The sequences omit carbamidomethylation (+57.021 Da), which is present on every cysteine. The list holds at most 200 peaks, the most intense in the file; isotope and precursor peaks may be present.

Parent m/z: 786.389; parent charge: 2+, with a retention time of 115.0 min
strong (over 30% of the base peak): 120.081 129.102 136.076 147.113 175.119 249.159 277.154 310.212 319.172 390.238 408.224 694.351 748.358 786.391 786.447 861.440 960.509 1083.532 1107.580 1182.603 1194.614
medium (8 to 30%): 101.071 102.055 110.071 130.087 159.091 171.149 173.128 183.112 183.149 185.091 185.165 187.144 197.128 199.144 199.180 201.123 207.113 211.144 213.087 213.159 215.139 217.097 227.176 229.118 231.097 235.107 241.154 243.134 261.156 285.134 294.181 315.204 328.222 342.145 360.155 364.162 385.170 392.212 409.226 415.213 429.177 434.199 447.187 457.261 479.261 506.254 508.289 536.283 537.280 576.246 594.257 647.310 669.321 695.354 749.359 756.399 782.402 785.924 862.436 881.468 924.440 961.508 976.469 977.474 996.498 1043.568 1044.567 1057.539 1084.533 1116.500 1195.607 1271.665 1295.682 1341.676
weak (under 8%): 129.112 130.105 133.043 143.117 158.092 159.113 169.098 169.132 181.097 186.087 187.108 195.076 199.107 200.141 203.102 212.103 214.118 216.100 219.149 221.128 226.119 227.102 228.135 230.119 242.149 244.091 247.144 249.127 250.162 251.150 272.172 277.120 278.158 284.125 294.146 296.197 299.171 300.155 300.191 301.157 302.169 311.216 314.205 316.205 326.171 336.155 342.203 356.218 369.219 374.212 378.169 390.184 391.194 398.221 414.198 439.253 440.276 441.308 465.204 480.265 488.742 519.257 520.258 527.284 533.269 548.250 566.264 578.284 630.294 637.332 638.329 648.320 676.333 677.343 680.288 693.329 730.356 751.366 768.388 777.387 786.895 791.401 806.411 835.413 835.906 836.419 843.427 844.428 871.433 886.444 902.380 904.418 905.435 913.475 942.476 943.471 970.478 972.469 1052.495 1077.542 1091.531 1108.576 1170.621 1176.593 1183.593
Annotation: 175.119 y1 | 319.172 y3 | 434.199 y4 | 533.269 y5 | 647.310 y6 | 748.358 y7 | 861.440 y8 | 960.509 y9 | 1107.580 y10 | 1194.614 y11 | 1341.676 y12 | 231.097 b2 | 378.169 b3 | 158.092 y1-NH3 | 843.427 y8-H2O | 1176.593 y11-H2O | 213.087 b2-H2O | 360.155 b3-H2O | 447.187 b4-H2O | 594.257 b5-H2O | 693.329 b6-H2O | 806.411 b7-H2O | 102.055 a1 | 203.102 a2 | 777.387 precursor-H2O^2+ | 786.391 precursor^2+ | 296.197 internal VLT-H2O | 314.205 internal VLT | 336.155 internal TFS | 120.081 F immonium | 129.112 R immonium | 749.359 y7 iso1 | 786.895 precursor^2+ iso1 | 844.428 y8-H2O iso1 | 862.436 y8 iso1 | 961.508 y9 iso1 | 1108.576 y10 iso1 | 1195.607 y11 iso1
Putative IDs:
* ETFSFVLTNVDGSR (confidence 0.99)
Calculated monoisotopic mass: 1570.7627 Da
Matched intensity: 30%
Bonds covered: 11 of 13
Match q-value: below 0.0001
Observed mass: 1570.763 Da
Residues the ladder does not order: E1-T2, G12-S13

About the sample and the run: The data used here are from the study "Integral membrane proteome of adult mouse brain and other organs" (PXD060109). Species sampled: Mus musculus. Sample conditions: genotype: wild type; material: spleen; extract: integral membrane fraction (carbonate-extracted); time: adult. Protein cleavage by trypsin.